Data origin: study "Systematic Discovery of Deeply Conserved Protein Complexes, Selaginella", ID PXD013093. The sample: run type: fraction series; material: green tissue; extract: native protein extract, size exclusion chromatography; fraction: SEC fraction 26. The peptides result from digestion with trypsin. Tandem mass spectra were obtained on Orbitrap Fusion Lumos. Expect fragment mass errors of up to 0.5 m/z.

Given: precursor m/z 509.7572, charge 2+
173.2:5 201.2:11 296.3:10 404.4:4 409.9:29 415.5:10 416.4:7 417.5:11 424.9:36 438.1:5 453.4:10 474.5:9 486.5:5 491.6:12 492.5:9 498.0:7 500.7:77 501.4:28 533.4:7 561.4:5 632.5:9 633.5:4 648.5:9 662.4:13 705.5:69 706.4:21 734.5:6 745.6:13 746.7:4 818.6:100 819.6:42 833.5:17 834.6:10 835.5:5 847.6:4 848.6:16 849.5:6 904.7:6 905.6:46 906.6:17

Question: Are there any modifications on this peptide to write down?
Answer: None to report.

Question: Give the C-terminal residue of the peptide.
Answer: It is lysine (K).

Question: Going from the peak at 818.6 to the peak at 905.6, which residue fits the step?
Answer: The match is serine (S): gap 87.0, residue mass 87.0.

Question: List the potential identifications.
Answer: ISLGDEGAEK [near certain, 99%]

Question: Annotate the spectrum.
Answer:
404.4  y4
533.4  y5
648.5  y6
705.5  y7
818.6  y8
409.9  y8^2
905.6  y9
453.4  y9^2
201.2  b2
486.5  b5
296.3  b3-H2O
173.2  a2
500.7  precursor-H2O^2
706.4  y7 M+1
819.6  y8 M+1
906.6  y9 M+1

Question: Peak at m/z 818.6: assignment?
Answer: It is y8 at m/z 818.6: the last 8 residues (LGDEGAEK), charge 1+.

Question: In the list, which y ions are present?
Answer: y4, y5, y6, y7, y8 and y9.

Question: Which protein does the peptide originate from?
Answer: Acyl carrier protein (SELMODRAFT_8093, D8T3S9), residues 52 to 61.

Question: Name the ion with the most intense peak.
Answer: The ion observed at m/z 818.6 is y8. It represents the last 8 residues (LGDEGAEK), charge 1+.